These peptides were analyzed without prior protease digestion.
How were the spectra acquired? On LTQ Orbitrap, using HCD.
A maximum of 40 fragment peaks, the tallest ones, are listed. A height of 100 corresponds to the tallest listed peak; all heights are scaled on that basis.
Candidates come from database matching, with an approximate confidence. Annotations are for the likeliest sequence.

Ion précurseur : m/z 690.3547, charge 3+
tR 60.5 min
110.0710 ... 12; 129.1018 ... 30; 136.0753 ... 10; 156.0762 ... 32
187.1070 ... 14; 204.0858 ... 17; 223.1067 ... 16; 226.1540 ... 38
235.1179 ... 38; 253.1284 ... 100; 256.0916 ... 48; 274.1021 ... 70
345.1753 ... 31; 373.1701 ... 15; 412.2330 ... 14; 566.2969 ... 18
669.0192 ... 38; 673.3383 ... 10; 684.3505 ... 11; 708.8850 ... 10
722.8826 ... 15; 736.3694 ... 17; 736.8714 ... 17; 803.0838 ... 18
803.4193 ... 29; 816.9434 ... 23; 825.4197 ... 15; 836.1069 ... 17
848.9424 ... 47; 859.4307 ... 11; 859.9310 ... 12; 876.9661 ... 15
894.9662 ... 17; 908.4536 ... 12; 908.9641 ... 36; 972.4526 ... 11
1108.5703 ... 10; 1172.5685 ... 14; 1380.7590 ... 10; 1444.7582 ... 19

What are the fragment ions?
156.0762: y1 | 253.1284: y2 | 825.4197: y7 | 972.4526: y8 | 1172.5685: y10 | 736.3694: y12++ | 848.9424: y14++ | 274.1021: b3 | 373.1701: b4 | 673.3383: b12++ | 859.4307: b15++ | 908.9641: b16++ | 235.1179: y2-H2O | 908.4536: y8-CH4SO | 1108.5703: y10-CH4SO | 816.9434: y14-CH4SO++ | 256.0916: b3-H2O | 345.1753: a4 | 669.0192: prec-CH4SO+++ | 684.3505: prec-H2O+++ | 187.1070: internal SV | 226.1540: internal PK | 412.2330: internal PKW | 110.0710: imm(H) | 736.8714: y12++ 13C | 859.9310: b15++ 13C

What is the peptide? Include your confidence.
  GTDVPKWISIM[+15.9949]TERSVPH (0.99)

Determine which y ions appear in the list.
y1, y2, y7, y8, y10, y12 and y14.